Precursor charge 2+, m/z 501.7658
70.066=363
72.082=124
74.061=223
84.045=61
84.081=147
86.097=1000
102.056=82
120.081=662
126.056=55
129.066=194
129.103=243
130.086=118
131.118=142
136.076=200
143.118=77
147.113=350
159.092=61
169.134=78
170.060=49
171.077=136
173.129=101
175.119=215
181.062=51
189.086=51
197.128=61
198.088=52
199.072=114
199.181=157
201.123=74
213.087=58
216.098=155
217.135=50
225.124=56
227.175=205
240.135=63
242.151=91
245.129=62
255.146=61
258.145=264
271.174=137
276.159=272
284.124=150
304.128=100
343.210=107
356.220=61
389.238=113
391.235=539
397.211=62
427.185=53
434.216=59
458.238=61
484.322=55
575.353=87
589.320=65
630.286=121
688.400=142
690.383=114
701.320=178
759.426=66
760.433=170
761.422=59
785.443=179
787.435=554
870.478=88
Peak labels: 147.113 y1; 391.235 y3; 575.353 y5; 690.383 y6; 787.435 y7; 216.098 b2; 129.103 y1-H2O; 130.086 y1-NH3; 198.088 b2-H2O; 199.072 b2-NH3; 74.061 a1; 213.087 int(PD); 217.135 int(PF-CO); 245.129 int(PF); 284.124 int(PDA); 397.211 int(PDAL); 70.066 P immonium; 84.081 K-NH3 immonium; 86.097 L/I immonium; 120.081 F immonium
Match: TNPDALPFK
Certainty: 0.99
Alternatives: n/a
Elemental formula: C46H71N11O14
Monoisotopic mass: 1001.5182 Da
Explained intensity: 52%
Cleavages seen: 5 of 8
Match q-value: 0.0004
Organism: Sordaria macrospora
Neutral mass: 1001.517 Da
Order not fixed by the main ion series: T1-N2, A5-L6, P7-F8

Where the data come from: This sample is of Sordaria macrospora origin. The sample: material: mycelium; medium: biomalt maize medium (BMM), liquid; time: 3 days growth; extract: anti-TagRFP-T pulldown, in-gel tryptic digest. Proteins were proteolysed with trypsin. The peptides were measured on Q Exactive HF. Charge deconvolution was applied to those fragments whose charge was readable.